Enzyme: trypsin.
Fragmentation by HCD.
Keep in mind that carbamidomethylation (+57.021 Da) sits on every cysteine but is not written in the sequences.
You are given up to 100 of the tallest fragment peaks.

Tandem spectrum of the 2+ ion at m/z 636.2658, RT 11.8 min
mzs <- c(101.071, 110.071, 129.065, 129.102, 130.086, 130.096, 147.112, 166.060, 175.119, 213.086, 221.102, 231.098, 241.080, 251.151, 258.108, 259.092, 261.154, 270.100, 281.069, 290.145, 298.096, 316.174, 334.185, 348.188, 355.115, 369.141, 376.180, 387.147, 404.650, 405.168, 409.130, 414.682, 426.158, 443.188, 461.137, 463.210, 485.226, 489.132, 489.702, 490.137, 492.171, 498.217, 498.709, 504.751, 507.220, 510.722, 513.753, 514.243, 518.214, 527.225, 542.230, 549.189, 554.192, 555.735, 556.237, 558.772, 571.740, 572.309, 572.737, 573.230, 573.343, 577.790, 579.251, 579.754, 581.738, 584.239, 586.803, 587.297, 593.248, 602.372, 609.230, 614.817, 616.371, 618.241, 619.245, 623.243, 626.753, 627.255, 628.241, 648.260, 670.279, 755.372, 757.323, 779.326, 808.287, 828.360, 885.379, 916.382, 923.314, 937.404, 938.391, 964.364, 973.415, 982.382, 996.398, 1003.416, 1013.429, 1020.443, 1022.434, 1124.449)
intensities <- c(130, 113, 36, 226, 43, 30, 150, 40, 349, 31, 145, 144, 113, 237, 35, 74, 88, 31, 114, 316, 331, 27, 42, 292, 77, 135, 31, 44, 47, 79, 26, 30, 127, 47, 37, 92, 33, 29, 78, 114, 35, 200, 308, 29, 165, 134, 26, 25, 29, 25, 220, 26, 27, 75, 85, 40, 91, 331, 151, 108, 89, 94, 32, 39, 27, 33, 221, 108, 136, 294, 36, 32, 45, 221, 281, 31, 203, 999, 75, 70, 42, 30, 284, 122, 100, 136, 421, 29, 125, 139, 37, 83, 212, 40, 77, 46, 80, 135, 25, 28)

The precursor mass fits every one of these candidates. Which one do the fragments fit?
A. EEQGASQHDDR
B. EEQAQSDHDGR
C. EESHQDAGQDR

Best fit: A
A count of matched b and y ions gives 16 for A, 8 for B and 7 for C.

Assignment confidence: confident
Annotated peaks:
101.071 imm Q
110.071 imm H
129.065 internal GA
175.119 y1
231.098 a2
241.080 b2-H2O
258.108 internal EQ
259.092 b2
290.145 y2
369.141 b3-H2O
387.147 b3
405.168 y3
414.682 y7++
426.158 b4-H2O
443.188 y8++
498.217 y9-H2O++
498.709 y9-NH3++
507.220 y9++
542.230 y4
571.740 y10++
584.239 b6-H2O
627.255 prec-H2O++
670.279 y5
757.323 y6
828.360 y7
885.379 y8
964.364 b9-H2O
982.382 b9
996.398 y9-NH3
1013.429 y9
1124.449 y10-H2O